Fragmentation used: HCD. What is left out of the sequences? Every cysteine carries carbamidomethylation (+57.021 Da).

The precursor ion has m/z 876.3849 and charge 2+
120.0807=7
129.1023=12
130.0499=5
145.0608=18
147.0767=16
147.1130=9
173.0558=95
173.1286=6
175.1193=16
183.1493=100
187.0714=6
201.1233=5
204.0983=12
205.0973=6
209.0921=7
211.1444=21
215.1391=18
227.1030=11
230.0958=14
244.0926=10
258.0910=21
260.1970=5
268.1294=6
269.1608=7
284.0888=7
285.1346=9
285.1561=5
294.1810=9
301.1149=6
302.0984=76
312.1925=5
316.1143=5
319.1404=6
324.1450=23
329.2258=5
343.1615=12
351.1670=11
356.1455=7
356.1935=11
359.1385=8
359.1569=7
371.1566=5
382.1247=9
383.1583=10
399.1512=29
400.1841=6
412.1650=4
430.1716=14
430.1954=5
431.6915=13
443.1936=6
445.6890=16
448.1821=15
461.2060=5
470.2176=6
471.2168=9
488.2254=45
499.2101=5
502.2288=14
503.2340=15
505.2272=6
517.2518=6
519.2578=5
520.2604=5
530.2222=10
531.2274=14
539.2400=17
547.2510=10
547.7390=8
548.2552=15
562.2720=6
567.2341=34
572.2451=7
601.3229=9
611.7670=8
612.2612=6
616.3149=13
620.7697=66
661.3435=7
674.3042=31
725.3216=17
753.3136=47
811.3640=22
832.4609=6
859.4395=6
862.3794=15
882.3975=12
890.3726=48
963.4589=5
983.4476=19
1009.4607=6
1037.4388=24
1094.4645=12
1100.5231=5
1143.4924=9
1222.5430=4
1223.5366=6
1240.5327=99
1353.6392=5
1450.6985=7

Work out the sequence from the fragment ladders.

Precursor neutral mass is 1750.755 Da (m/z 876.3849, charge state 2+).

Starting from water plus a proton (19.018), the y series reads from the C-terminus:
y1 147.0767: +128.0589 = Q
y2 204.0983: +57.0216 = G
y3 351.1670: +147.0687 = F
y4 488.2254: +137.0584 = H
y5 674.3042: +186.0788 = W
y6 811.3640: +137.0598 = H
y7 882.3975: +71.0335 = A
y8 983.4476: +101.0501 = T
y10 1240.5327: +257.0851 = a mass that would fit C(+57.02) + P, or E + Q
From the last y ion up to MH+: 511.23 = unidentified residues

Reading the b ions from the N-terminus, with a proton (1.007) as the start:
b 173.0558: +172.0485 = a mass that would fit D + G
b 302.0984: +129.0426 = E
b 399.1512: +97.0528 = P

Across the two ladders, b 399.1512 to the complement of y 1240.5327: 113.09 = L/I

Result: <gap 172.0485>EPL<gap 257.0851>TAHWHFGQ, incomplete where a mass is shown. L stands for leucine or isoleucine, which have the same mass.

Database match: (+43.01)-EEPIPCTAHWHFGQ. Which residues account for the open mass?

(+43.01)-E accounts for the 172.0485 gap (calc. 172.048).
PC(+57.02) accounts for the 257.0851 gap (calc. 257.083).
The peptide's calculated mass is 1750.752 Da.

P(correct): 0.99
What each peak is: 147.0767 [y1], 204.0983 [y2], 351.1670 [y3], 488.2254 [y4], 674.3042 [y5], 811.3640 [y6], 882.3975 [y7], 983.4476 [y8], 572.2451 [y9(2+)], 1240.5327 [y10], 620.7697 [y10(2+)], 173.0558 [b1], 302.0984 [b2], 399.1512 [b3], 130.0499 [y1-17], 187.0714 [y2-17], 470.2176 [y4-18], 611.7670 [y10-18(2+)], 612.2612 [y10-17(2+)], 284.0888 [b2-18], 145.0608 [a1], 371.1566 [a3], 183.1493 [internal-PI-28], 205.0973 [internal-FG], 209.0921 [internal-EP-18], 211.1444 [internal-PI], 227.1030 [internal-EP], 230.0958 [internal-PC-28], 258.0910 [internal-PC], 285.1346 [internal-HF], 324.1450 [internal-HW], 359.1385 [internal-PCT], 461.2060 [internal-HWH], 471.2168 [internal-WHF], 567.2341 [internal-PCTAH], 753.3136 [internal-PCTAHW], 120.0807 [Imm-F]